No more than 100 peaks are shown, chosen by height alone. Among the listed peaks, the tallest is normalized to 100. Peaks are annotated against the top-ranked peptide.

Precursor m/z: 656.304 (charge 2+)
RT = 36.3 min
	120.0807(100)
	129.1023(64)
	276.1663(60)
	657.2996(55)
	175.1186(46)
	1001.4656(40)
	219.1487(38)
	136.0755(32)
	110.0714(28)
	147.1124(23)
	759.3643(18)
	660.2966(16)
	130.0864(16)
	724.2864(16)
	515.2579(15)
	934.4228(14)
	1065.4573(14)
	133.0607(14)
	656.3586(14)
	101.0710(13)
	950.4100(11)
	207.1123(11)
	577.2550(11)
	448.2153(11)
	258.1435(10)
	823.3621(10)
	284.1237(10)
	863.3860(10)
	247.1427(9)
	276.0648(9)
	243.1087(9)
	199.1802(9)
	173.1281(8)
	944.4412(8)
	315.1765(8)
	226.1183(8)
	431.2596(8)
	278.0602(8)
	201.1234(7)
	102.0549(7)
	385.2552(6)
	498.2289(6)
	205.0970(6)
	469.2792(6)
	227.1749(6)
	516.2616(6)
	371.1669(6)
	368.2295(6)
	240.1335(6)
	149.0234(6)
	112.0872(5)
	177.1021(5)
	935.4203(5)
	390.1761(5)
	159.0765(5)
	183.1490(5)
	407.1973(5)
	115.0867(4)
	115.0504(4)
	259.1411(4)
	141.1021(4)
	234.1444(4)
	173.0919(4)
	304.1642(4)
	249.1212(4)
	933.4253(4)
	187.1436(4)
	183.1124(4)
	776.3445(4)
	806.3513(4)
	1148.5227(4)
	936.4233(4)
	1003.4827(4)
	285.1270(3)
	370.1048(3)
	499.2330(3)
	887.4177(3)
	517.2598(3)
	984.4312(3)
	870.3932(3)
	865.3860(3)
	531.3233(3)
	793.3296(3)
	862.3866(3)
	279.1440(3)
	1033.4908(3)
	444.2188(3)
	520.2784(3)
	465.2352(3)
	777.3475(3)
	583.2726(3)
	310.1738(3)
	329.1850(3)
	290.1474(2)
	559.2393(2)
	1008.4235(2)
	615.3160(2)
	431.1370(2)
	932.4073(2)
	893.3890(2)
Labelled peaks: 175.1186 [y1+ +R], 276.1663 [y2+ +T], 448.2153 [y4+ +GD], 577.2550 [y5+ +E], 724.2864 [y6+ +M[Oxidation]], 823.3621 [y7+ +V], 1008.4235 [y9+ +GQ], 1065.4573 [y10+ +G], 247.1427 [b2+ +VF], 304.1642 [b3+ +G], 259.1411 [y2-NH3+], 559.2393 [y5-H2O+], 660.2966 [y6-CH4SO+], 759.3643 [y7-CH4SO+], 887.4177 [y8-CH4SO+], 944.4412 [y9-CH4SO+], 1001.4656 [y10-CH4SO+], 1148.5227 [y11-CH4SO+], 219.1487 [a2+], 243.1087 [internal GGQ], 390.1761 [internal FGGQ], 101.0710 [immonium Q], 102.0549 [immonium E], 112.0872 [immonium R-NH3], 120.0807 [immonium F]
Candidate: VFGGQVM[Oxidation]EGDTR
How sure: 99%
Other candidates: n/a
Modifications: oxidation on M7
Chemical formula: C54H86N16O20S
Cleavages seen: 8 of 11
Taxon: Schistosoma mansoni
Neutral mass: 1310.593 Da
Order not shown by the fragments: V1-F2, G4-Q5, G9-D10

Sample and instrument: The sample was sourced from Schistosoma mansoni. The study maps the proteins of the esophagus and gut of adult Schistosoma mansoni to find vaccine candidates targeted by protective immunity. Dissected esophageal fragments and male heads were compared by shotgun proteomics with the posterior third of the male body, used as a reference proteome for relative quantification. The peptides result from digestion with trypsin.